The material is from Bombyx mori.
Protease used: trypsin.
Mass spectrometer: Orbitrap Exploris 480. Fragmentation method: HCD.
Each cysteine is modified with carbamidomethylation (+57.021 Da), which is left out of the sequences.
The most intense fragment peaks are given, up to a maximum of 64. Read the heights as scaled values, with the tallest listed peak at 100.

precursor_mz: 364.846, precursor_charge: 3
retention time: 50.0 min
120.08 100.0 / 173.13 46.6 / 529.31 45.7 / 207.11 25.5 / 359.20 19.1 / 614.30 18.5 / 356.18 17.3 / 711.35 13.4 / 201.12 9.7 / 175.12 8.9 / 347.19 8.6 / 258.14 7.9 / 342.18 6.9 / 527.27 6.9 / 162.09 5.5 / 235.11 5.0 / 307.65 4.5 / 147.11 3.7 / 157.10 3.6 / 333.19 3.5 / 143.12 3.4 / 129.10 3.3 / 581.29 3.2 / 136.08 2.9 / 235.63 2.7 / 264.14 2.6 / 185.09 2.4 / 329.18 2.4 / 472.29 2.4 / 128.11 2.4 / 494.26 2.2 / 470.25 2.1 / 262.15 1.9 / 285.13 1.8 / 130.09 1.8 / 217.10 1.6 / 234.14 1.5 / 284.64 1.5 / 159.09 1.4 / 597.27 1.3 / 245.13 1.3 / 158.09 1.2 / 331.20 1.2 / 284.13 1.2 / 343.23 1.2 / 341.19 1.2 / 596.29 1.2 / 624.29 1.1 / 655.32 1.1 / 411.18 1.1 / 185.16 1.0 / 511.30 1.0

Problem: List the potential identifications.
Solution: FSFPSGHASR
Estimated confidence: confident, 99%
Close rivals: none found

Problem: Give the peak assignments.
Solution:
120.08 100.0 imm(F) / 173.13 46.6 n/a / 529.31 45.7 n/a / 207.11 25.5 a2+ / 359.20 19.1 n/a / 614.30 18.5 y6+ / 356.18 17.3 y7++ / 711.35 13.4 y7+ / 201.12 9.7 n/a / 175.12 8.9 y1+ / 347.19 8.6 n/a / 258.14 7.9 n/a / 342.18 6.9 n/a / 527.27 6.9 y5+ / 162.09 5.5 n/a / 235.11 5.0 b2+ / 307.65 4.5 y6++ / 147.11 3.7 n/a / 157.10 3.6 PS-CO internal / 333.19 3.5 y3+ / 143.12 3.4 n/a / 129.10 3.3 n/a / 581.29 3.2 n/a / 136.08 2.9 n/a / 235.63 2.7 y4++ / 264.14 2.6 y5++ / 185.09 2.4 PS internal / 329.18 2.4 n/a / 472.29 2.4 n/a / 128.11 2.4 n/a / 494.26 2.2 n/a / 470.25 2.1 y4+ / 262.15 1.9 y2+ / 285.13 1.8 n/a / 130.09 1.8 n/a / 217.10 1.6 b2-H2O+ / 234.14 1.5 n/a / 284.64 1.5 n/a / 159.09 1.4 n/a / 597.27 1.3 y6-NH3+ / 245.13 1.3 y2-NH3+ / 158.09 1.2 y1-NH3+ / 331.20 1.2 n/a / 284.13 1.2 n/a / 343.23 1.2 n/a / 341.19 1.2 n/a / 596.29 1.2 y6-H2O+ / 624.29 1.1 n/a / 655.32 1.1 n/a / 411.18 1.1 n/a / 185.16 1.0 n/a / 511.30 1.0 n/a

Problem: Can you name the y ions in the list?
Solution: y1, y2, y3, y4, y5, y6 and y7.

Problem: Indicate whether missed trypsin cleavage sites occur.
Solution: None were missed.